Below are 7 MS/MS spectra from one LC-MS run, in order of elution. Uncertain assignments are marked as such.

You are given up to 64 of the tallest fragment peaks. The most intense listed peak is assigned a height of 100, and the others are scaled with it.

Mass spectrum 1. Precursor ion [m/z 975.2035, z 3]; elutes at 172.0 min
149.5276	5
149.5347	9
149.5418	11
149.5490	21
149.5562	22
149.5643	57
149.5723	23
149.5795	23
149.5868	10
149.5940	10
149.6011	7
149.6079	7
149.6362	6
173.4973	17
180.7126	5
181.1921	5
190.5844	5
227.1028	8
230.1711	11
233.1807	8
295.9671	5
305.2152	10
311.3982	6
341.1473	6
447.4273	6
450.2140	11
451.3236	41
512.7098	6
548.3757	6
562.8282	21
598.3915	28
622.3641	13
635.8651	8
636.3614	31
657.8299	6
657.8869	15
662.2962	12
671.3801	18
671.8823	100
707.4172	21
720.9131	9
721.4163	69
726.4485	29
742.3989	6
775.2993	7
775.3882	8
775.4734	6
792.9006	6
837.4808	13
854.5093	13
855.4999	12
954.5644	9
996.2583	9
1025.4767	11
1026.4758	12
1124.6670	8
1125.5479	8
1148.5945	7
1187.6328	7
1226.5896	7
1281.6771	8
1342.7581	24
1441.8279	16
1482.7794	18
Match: (+304.21)-EK(+304.21)EEFAVPENSTVQ(+0.98)QFK(+304.21) (prob. 0.55); alternatively (+304.21)-EK(+304.21)EEFAVPEN(+0.98)STVQQFK(+304.21) (prob. 0.35)
The site of the modification is ambiguous.
Organism: Mus musculus
Observed mass: 2922.589 Da
Peak assignments under the best match:
149.5276	5	unassigned
149.5347	9	unassigned
149.5418	11	unassigned
149.5490	21	unassigned
149.5562	22	unassigned
149.5643	57	unassigned
149.5723	23	unassigned
149.5795	23	unassigned
149.5868	10	unassigned
149.5940	10	unassigned
149.6011	7	unassigned
149.6079	7	unassigned
149.6362	6	unassigned
173.4973	17	unassigned
180.7126	5	unassigned
181.1921	5	unassigned
190.5844	5	unassigned
227.1028	8	int(PE)
230.1711	11	unassigned
233.1807	8	unassigned
295.9671	5	unassigned
305.2152	10	tag ion
311.3982	6	unassigned
341.1473	6	int(PEN)
447.4273	6	unassigned
450.2140	11	unassigned
451.3236	41	y1
512.7098	6	unassigned
548.3757	6	unassigned
562.8282	21	b4^2
598.3915	28	y2
622.3641	13	unassigned
635.8651	8	unassigned
636.3614	31	b5^2
657.8299	6	unassigned
657.8869	15	unassigned
662.2962	12	unassigned
671.3801	18	unassigned
671.8823	100	b6^2
707.4172	21	unassigned
720.9131	9	unassigned
721.4163	69	b7^2
726.4485	29	y3
742.3989	6	unassigned
775.2993	7	unassigned
775.3882	8	unassigned
775.4734	6	unassigned
792.9006	6	unassigned
837.4808	13	y4-18
854.5093	13	unassigned
855.4999	12	y4
954.5644	9	y5
996.2583	9	unassigned
1025.4767	11	unassigned
1026.4758	12	unassigned
1124.6670	8	unassigned
1125.5479	8	unassigned
1148.5945	7	unassigned
1187.6328	7	unassigned
1226.5896	7	unassigned
1281.6771	8	unassigned
1342.7581	24	b6
1441.8279	16	b7
1482.7794	18	y10

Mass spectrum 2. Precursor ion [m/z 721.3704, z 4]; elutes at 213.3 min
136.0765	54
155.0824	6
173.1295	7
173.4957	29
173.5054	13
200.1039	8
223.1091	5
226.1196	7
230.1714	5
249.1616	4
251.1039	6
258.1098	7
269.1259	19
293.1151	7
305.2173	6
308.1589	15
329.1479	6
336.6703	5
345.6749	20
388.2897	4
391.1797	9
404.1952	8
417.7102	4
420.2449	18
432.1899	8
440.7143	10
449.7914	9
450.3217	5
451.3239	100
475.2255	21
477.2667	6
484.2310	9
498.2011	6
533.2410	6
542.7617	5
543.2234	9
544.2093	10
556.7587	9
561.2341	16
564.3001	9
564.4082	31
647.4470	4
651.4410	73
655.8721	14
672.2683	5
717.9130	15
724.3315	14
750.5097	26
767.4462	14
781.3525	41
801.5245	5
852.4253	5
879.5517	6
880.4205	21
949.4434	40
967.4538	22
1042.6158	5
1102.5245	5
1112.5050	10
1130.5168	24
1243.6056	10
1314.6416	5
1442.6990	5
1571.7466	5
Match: (+304.21)-N(+0.98)GSC(+57.02)GVSYIAQEPGNYEVSIK(+304.21) as its M+1 isotope (prob. 0.90)
Modified residues: a TMTpro tag on the N-terminus, deamidation on N1, carbamidomethylation on C4 and a TMTpro tag on K21
Molecular formula: C113[13C]14H199N27[15N]4O42S
Calculated mass: 2880.4461 Da
Explained intensity: 70%
Bond coverage: 18 of 20
Organism: Mus musculus
Observed mass: 2881.452 Da (M+1 peak)
Peak assignments:
136.0765	54	Y immonium
155.0824	6	int(PG)
173.1295	7	unassigned
173.4957	29	unassigned
173.5054	13	unassigned
200.1039	8	int(AQ)
223.1091	5	int(SY-28)
226.1196	7	unassigned
230.1714	5	unassigned
249.1616	4	unassigned
251.1039	6	int(SY)
258.1098	7	int(QE)
269.1259	19	int(PGN)
293.1151	7	int(YE)
305.2173	6	tag ion
308.1589	15	unassigned
329.1479	6	int(AQE)
336.6703	5	unassigned
345.6749	20	unassigned
388.2897	4	unassigned
391.1797	9	unassigned
404.1952	8	unassigned
417.7102	4	unassigned
420.2449	18	b1
432.1899	8	int(PGNY)
440.7143	10	unassigned
449.7914	9	unassigned
450.3217	5	unassigned
451.3239	100	y1
475.2255	21	unassigned
477.2667	6	b2
484.2310	9	unassigned
498.2011	6	unassigned
533.2410	6	unassigned
542.7617	5	unassigned
543.2234	9	unassigned
544.2093	10	unassigned
556.7587	9	unassigned
561.2341	16	int(PGNYE)
564.3001	9	b3
564.4082	31	y2
647.4470	4	unassigned
651.4410	73	y3
655.8721	14	y9^2
672.2683	5	unassigned
717.9130	15	unassigned
724.3315	14	b4
750.5097	26	y4
767.4462	14	unassigned
781.3525	41	b5
801.5245	5	unassigned
852.4253	5	a6
879.5517	6	y5
880.4205	21	b6
949.4434	40	b7-18
967.4538	22	b7
1042.6158	5	y6
1102.5245	5	a8
1112.5050	10	b8-18
1130.5168	24	b8
1243.6056	10	b9
1314.6416	5	b10
1442.6990	5	b11
1571.7466	5	b12

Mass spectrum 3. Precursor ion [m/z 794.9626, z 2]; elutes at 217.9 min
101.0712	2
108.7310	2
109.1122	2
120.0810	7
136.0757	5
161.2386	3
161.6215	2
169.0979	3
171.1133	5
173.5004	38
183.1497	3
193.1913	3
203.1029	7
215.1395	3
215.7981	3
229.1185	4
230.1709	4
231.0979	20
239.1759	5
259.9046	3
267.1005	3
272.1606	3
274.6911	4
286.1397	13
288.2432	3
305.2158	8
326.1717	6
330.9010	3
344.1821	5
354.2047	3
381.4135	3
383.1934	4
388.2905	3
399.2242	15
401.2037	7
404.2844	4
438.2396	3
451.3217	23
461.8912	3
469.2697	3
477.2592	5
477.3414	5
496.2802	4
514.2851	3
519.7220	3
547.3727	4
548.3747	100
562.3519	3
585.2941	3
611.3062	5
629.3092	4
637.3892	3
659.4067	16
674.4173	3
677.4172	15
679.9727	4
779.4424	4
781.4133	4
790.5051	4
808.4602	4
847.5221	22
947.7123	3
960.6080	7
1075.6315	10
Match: TELGLDLGLEPK(+304.21) (prob. 0.99)
Modified residues: a TMTpro tag on K12
Molecular formula: C65[13C]7H122N14[15N]2O23
Calculated mass: 1587.9044 Da
Explained intensity: 64%
Bond coverage: 10 of 11
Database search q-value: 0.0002
Organism: Mus musculus
Observed mass: 1587.911 Da
Peak assignments:
101.0712	2	unassigned
108.7310	2	unassigned
109.1122	2	unassigned
120.0810	7	unassigned
136.0757	5	unassigned
161.2386	3	unassigned
161.6215	2	unassigned
169.0979	3	unassigned
171.1133	5	int(LG)
173.5004	38	unassigned
183.1497	3	unassigned
193.1913	3	unassigned
203.1029	7	a2
215.1395	3	unassigned
215.7981	3	unassigned
229.1185	4	int(LD)
230.1709	4	unassigned
231.0979	20	b2
239.1759	5	unassigned
259.9046	3	unassigned
267.1005	3	unassigned
272.1606	3	unassigned
274.6911	4	unassigned
286.1397	13	int(GLD)
288.2432	3	unassigned
305.2158	8	tag ion
326.1717	6	b3-18
330.9010	3	unassigned
344.1821	5	b3
354.2047	3	unassigned
381.4135	3	unassigned
383.1934	4	b4-18
388.2905	3	unassigned
399.2242	15	int(LGLD)
401.2037	7	b4
404.2844	4	unassigned
438.2396	3	unassigned
451.3217	23	y1
461.8912	3	unassigned
469.2697	3	unassigned
477.2592	5	unassigned
477.3414	5	unassigned
496.2802	4	b5-18
514.2851	3	b5
519.7220	3	unassigned
547.3727	4	unassigned
548.3747	100	y2
562.3519	3	unassigned
585.2941	3	unassigned
611.3062	5	b6-18
629.3092	4	b6
637.3892	3	unassigned
659.4067	16	y3-18
674.4173	3	unassigned
677.4172	15	y3
679.9727	4	unassigned
779.4424	4	unassigned
781.4133	4	b8-18
790.5051	4	y4
808.4602	4	unassigned
847.5221	22	y5
947.7123	3	unassigned
960.6080	7	y6
1075.6315	10	y7

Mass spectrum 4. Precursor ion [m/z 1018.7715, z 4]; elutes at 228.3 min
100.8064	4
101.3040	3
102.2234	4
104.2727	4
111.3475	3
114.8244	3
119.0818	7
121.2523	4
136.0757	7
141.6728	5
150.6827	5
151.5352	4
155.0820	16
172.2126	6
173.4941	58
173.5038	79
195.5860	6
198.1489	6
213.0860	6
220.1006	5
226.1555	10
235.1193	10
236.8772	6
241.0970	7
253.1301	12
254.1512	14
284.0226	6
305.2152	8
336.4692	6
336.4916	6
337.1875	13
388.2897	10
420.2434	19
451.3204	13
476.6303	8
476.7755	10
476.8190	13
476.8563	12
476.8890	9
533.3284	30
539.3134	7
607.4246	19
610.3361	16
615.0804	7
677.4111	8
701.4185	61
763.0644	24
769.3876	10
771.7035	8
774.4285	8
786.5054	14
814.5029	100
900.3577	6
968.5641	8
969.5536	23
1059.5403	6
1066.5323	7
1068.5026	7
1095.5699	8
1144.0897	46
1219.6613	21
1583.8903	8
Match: (+304.21)-DLPAIPGVTSPTSDEPPMQASQSQLPSSPEDK(+304.21)R as its M+1 isotope (prob. 0.90)
Modified residues: a TMTpro tag on the N-terminus and a TMTpro tag on K32
Molecular formula: C162[13C]14H286N42[15N]4O61S
Calculated mass: 4070.0763 Da
Explained intensity: 46%
Bond coverage: 9 of 32
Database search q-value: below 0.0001
Organism: Mus musculus
Observed mass: 4071.057 Da (M+1 peak)
Peak assignments:
100.8064	4	unassigned
101.3040	3	unassigned
102.2234	4	unassigned
104.2727	4	unassigned
111.3475	3	unassigned
114.8244	3	unassigned
119.0818	7	unassigned
121.2523	4	unassigned
136.0757	7	unassigned
141.6728	5	unassigned
150.6827	5	unassigned
151.5352	4	unassigned
155.0820	16	int(PG)
172.2126	6	unassigned
173.4941	58	unassigned
173.5038	79	unassigned
195.5860	6	unassigned
198.1489	6	unassigned
213.0860	6	unassigned
220.1006	5	unassigned
226.1555	10	unassigned
235.1193	10	unassigned
236.8772	6	unassigned
241.0970	7	unassigned
253.1301	12	unassigned
254.1512	14	int(PGV)
284.0226	6	unassigned
305.2152	8	tag ion
336.4692	6	unassigned
336.4916	6	unassigned
337.1875	13	unassigned
388.2897	10	unassigned
420.2434	19	b1
451.3204	13	unassigned
476.6303	8	unassigned
476.7755	10	unassigned
476.8190	13	unassigned
476.8563	12	unassigned
476.8890	9	unassigned
533.3284	30	b2
539.3134	7	unassigned
607.4246	19	y2
610.3361	16	y8^2
615.0804	7	unassigned
677.4111	8	unassigned
701.4185	61	b4
763.0644	24	y18^3
769.3876	10	unassigned
771.7035	8	unassigned
774.4285	8	y11^2
786.5054	14	a5
814.5029	100	b5
900.3577	6	unassigned
968.5641	8	unassigned
969.5536	23	unassigned
1059.5403	6	unassigned
1066.5323	7	unassigned
1068.5026	7	unassigned
1095.5699	8	y17^2
1144.0897	46	y18^2
1219.6613	21	y8
1583.8903	8	unassigned

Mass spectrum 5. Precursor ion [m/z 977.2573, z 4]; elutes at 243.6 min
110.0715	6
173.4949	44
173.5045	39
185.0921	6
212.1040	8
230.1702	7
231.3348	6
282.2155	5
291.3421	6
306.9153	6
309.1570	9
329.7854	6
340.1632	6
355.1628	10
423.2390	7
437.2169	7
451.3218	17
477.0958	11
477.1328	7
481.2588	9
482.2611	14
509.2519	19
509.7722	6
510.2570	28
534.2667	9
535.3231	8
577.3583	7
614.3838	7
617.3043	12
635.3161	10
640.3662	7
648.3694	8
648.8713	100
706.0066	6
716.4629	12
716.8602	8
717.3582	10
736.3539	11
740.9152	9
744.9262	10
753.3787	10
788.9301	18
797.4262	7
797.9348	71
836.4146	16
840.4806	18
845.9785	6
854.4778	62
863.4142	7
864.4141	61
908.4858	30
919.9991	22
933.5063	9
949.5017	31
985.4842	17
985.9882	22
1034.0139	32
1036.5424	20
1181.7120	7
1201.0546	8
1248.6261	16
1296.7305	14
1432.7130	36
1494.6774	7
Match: (+304.21)-DK(+304.21)ESLDPSNLMPPPNQTPSPDQPFTLSTSR as its M+1 isotope (prob. 0.90)
Modified residues: a TMTpro tag on the N-terminus and a TMTpro tag on K2
Molecular formula: C157[13C]14H272N40[15N]4O57S
Calculated mass: 3903.9810 Da
Explained intensity: 52%
Bond coverage: 11 of 29
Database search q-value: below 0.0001
Organism: Mus musculus
Observed mass: 3905.000 Da (M+1 peak)
Peak assignments:
110.0715	6	unassigned
173.4949	44	unassigned
173.5045	39	unassigned
185.0921	6	int(PS)
212.1040	8	int(PN)
230.1702	7	unassigned
231.3348	6	unassigned
282.2155	5	unassigned
291.3421	6	unassigned
306.9153	6	unassigned
309.1570	9	int(PPN)
329.7854	6	unassigned
340.1632	6	int(PNQ)
355.1628	10	unassigned
423.2390	7	unassigned
437.2169	7	int(PPNQ)
451.3218	17	unassigned
477.0958	11	unassigned
477.1328	7	unassigned
481.2588	9	unassigned
482.2611	14	unassigned
509.2519	19	unassigned
509.7722	6	y9-18^2
510.2570	28	unassigned
534.2667	9	int(PPPNQ)
535.3231	8	unassigned
577.3583	7	unassigned
614.3838	7	unassigned
617.3043	12	unassigned
635.3161	10	int(PPPNQT)
640.3662	7	unassigned
648.3694	8	unassigned
648.8713	100	b6^2
706.0066	6	unassigned
716.4629	12	unassigned
716.8602	8	y13^2
717.3582	10	y13^2 iso1
736.3539	11	unassigned
740.9152	9	b8^2
744.9262	10	unassigned
753.3787	10	unassigned
788.9301	18	b9-18^2
797.4262	7	unassigned
797.9348	71	b9^2
836.4146	16	unassigned
840.4806	18	unassigned
845.9785	6	unassigned
854.4778	62	b10^2
863.4142	7	unassigned
864.4141	61	unassigned
908.4858	30	y8
919.9991	22	b11^2
933.5063	9	unassigned
949.5017	31	unassigned
985.4842	17	y18^2
985.9882	22	y18^2 iso1
1034.0139	32	y19^2
1036.5424	20	y9
1181.7120	7	b5
1201.0546	8	unassigned
1248.6261	16	y11
1296.7305	14	b6
1432.7130	36	y13
1494.6774	7	unassigned

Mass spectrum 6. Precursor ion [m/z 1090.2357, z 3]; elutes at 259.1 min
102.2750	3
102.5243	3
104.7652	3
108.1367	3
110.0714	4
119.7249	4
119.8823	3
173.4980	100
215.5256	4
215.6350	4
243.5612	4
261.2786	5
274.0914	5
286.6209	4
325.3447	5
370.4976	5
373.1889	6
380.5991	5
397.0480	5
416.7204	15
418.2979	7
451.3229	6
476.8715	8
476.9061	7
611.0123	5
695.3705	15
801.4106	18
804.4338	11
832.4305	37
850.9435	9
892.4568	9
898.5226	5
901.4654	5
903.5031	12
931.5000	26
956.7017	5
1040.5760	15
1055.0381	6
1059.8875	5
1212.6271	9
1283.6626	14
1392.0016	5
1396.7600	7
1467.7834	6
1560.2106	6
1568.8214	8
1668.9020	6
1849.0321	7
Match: (+304.21)-FGGEHVPNSPFQVTALAGDQPTVQ(+0.98)TPLR (prob. 0.40); alternatively (+304.21)-FGGEHVPNSPFQVTALAGDQ(+0.98)PTVQTPLR (prob. 0.40)
The site of the modification is ambiguous.
Organism: Mus musculus
Observed mass: 3267.685 Da
Peak assignments under the best match:
102.2750	3	unassigned
102.5243	3	unassigned
104.7652	3	unassigned
108.1367	3	unassigned
110.0714	4	H immonium
119.7249	4	unassigned
119.8823	3	unassigned
173.4980	100	unassigned
215.5256	4	unassigned
215.6350	4	unassigned
243.5612	4	unassigned
261.2786	5	unassigned
274.0914	5	unassigned
286.6209	4	unassigned
325.3447	5	unassigned
370.4976	5	unassigned
373.1889	6	int(PFQ)
380.5991	5	unassigned
397.0480	5	unassigned
416.7204	15	b5^2
418.2979	7	unassigned
451.3229	6	unassigned
476.8715	8	unassigned
476.9061	7	unassigned
611.0123	5	unassigned
695.3705	15	b4
801.4106	18	b12^2
804.4338	11	a5
832.4305	37	b5
850.9435	9	b13^2
892.4568	9	b14-18^2
898.5226	5	unassigned
901.4654	5	b14^2
903.5031	12	a6
931.5000	26	b6
956.7017	5	unassigned
1040.5760	15	y9
1055.0381	6	unassigned
1059.8875	5	unassigned
1212.6271	9	y11
1283.6626	14	y12
1392.0016	5	unassigned
1396.7600	7	y13
1467.7834	6	y14
1560.2106	6	unassigned
1568.8214	8	y15
1668.9020	6	unassigned
1849.0321	7	unassigned

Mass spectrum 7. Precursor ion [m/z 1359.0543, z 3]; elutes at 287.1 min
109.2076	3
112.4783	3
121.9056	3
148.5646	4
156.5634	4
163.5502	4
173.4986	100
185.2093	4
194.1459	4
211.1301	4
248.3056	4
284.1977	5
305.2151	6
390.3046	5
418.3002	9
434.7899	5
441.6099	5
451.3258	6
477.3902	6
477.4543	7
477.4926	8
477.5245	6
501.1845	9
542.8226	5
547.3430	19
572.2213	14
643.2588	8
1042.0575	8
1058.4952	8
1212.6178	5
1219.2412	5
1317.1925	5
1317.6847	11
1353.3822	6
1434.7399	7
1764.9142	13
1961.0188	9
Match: (+304.21)-IEPAQAVAEVEPLPEDYYTRPVN(+0.98)LTEVTTLQQR (prob. 0.20); alternatively (+304.21)-IEPAQAVAEVEPLPEDYYTRPVNLTEVTTLQ(+0.98)QR (prob. 0.15); alternatively (+304.21)-IEPAQAVAEVEPLPEDYYTRPVNLTEVTTLQQ(+0.98)R (prob. 0.15)
The site of the modification is ambiguous.
Observed mass: 4074.141 Da
Peak assignments under the best match:
109.2076	3	unassigned
112.4783	3	unassigned
121.9056	3	unassigned
148.5646	4	unassigned
156.5634	4	unassigned
163.5502	4	unassigned
173.4986	100	unassigned
185.2093	4	unassigned
194.1459	4	unassigned
211.1301	4	unassigned
248.3056	4	unassigned
284.1977	5	unassigned
305.2151	6	tag ion
390.3046	5	a1
418.3002	9	b1
434.7899	5	unassigned
441.6099	5	unassigned
451.3258	6	unassigned
477.3902	6	unassigned
477.4543	7	unassigned
477.4926	8	unassigned
477.5245	6	unassigned
501.1845	9	unassigned
542.8226	5	unassigned
547.3430	19	b2
572.2213	14	unassigned
643.2588	8	unassigned
1042.0575	8	y17^2
1058.4952	8	unassigned
1212.6178	5	y20^2
1219.2412	5	unassigned
1317.1925	5	unassigned
1317.6847	11	y22^2
1353.3822	6	p-17^3
1434.7399	7	unassigned
1764.9142	13	y31^2
1961.0188	9	unassigned

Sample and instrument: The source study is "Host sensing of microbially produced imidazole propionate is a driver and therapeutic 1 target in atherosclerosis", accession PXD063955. The sample under study is from Mus musculus. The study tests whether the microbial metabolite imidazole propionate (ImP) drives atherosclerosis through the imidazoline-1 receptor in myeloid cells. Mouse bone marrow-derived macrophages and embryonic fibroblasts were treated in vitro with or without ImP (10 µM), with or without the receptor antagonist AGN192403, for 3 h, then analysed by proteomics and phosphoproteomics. Enzyme used for proteolysis: trypsin. The spectra come from Orbitrap Fusion, and fragmentation was by HCD.